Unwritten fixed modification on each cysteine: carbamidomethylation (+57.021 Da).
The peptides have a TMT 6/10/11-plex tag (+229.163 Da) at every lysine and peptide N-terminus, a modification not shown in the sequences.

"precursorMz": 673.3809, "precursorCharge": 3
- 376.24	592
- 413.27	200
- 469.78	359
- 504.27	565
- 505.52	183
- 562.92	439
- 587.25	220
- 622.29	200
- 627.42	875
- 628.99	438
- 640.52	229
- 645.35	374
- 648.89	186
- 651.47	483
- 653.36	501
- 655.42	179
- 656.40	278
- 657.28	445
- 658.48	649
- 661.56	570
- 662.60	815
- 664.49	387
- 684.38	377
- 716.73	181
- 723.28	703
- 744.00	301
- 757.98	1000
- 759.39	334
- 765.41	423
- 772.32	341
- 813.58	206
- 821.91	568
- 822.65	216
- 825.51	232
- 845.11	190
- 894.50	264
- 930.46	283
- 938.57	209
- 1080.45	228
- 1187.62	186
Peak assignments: {"376.24": "y1 +K", "504.27": "y2 +Q", "651.47": "y3 +F", "765.41": "y4 +N", "894.50": "y5 +E", "1080.45": "y7 +GE", "825.51": "b5", "413.27": "b5²⁺", "938.57": "b6 +L", "469.78": "b6²⁺", "562.92": "b8²⁺ +GE", "627.42": "b9²⁺ +E", "684.38": "b10²⁺ +N", "757.98": "b11²⁺ +F", "821.91": "b12²⁺ +Q"}
Suggested sequence: MIHTLLGEENFQK [99%]
Elemental formula: C85[13C]8H150N20[15N]2O25S; Calculated monoisotopic mass: 2017.1072 Da; Precursor error: +6.8 ppm; Cleavages seen: 7 of 12; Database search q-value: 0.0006; Precursor neutral mass: 2017.121 Da; Residues the ladder does not order: M1-L5, G7-E8

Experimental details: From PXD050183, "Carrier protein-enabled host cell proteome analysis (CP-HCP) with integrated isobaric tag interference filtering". Taxon: Escherichia coli. Sample conditions: strain: DH5-alpha; material: cell lysate digest; medium: LB broth. Digest: trypsin. Run on Orbitrap Fusion, fragmented with CID. Expect fragment mass errors of up to 0.5 m/z.